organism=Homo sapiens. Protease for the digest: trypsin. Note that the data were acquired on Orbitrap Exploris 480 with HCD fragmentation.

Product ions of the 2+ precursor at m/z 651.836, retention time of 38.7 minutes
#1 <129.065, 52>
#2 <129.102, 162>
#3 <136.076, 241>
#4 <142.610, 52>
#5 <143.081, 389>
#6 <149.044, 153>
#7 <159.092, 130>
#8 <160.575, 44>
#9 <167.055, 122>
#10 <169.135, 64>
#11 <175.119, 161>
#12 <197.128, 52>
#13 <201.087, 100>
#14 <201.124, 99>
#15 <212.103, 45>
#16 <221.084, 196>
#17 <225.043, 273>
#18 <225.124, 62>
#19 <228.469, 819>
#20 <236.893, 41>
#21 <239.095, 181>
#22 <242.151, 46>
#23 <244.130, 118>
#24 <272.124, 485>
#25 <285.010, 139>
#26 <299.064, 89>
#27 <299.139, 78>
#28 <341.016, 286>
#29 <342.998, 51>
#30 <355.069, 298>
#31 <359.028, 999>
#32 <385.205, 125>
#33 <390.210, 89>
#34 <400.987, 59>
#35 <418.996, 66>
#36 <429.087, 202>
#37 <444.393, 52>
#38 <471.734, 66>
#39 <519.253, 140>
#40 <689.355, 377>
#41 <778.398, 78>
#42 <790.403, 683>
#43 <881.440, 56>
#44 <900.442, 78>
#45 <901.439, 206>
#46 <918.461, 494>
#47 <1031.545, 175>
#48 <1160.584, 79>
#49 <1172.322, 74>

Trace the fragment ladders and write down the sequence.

A precursor at m/z 651.836 with charge 2+ means a neutral mass of 1301.657 Da.

The y ladder begins at 19.018 (water plus a proton) and is read from the C-terminus:
y1 175.119: +156.101 = R
y3 390.210: +215.091 = a mass that would fit N + T, or Q + S
y4 519.253: +129.043 = E
y6 689.355: +170.102 = a mass that would fit A + V, or G + L/I
y7 790.403: +101.048 = T
y8 918.461: +128.058 = Q
y9 1031.545: +113.084 = L/I
y10 1160.584: +129.039 = E
What remains between the final y ion and the whole peptide (MH+)? 142.08 = tentatively A + A

Stepping through the b ions from the N-terminus, beginning from a proton (1.007):
b2 143.081: +142.074 = tentatively A + A
b3 272.124: +129.043 = E
b4 385.205: +113.081 = L/I

Reading, N- to C-terminus: <gap 142.074>ELQT<gap 170.102>E<gap 215.091>R (unresolved stretches are given as masses). L is written for L/I.

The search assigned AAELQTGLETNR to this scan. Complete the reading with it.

142.074 Da is AA, whose residues add up to 142.074.
170.102 Da is GL, whose residues add up to 170.106.
215.091 Da is TN, whose residues add up to 215.091.
Its calculated mass is 1301.658 Da, and the precursor gives 1301.657.

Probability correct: 0.99
Fragment assignments:
| m/z | ion |
|---|---|
| 790.403 | y7 |
| 918.461 | y8 |
| 272.124 | b3 |
| 143.081 | b2 |
| 689.355 | y6 |
| 901.439 | y8-17 |
| 1031.545 | y9 |
| 175.119 | y1 |
| 519.253 | y4 |
| 385.205 | b4 |
| 244.130 | a3 |
| 390.210 | y3 |
| 1160.584 | y10 |
| 900.442 | y8-18 |